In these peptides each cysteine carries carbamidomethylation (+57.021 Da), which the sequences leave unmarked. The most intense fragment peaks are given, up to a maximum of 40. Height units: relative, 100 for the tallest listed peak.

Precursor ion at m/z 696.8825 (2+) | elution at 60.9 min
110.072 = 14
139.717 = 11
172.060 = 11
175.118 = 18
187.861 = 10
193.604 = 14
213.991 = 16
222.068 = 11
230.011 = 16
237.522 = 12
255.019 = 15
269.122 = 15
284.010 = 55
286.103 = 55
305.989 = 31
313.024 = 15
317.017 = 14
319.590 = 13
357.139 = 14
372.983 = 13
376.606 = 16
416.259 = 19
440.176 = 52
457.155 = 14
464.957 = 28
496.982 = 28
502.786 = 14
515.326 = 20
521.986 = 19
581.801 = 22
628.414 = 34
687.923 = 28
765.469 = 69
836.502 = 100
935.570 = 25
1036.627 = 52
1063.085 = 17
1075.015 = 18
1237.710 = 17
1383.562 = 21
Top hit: (ac)-ENATVAHLVGALR 99%
Theoretical neutral mass: 1391.7521 Da
Intensity explained: 49%
Protein: FAS-associated death domain protein (FADD, Q13158)
Measured neutral mass: 1391.750 Da
Fragment ions: 836.50 -> y8, 765.47 -> y7, 286.10 -> b2, 1036.63 -> y10, 440.18 -> b4-H2O, 628.41 -> y6, 935.57 -> y9, 515.33 -> y5, 416.26 -> y4, 175.12 -> y1, 110.07 -> imm(H), 357.14 -> b3, 172.06 -> b1

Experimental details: The material is from Homo sapiens. Proteolysis: trypsin. The fragmentation method was HCD.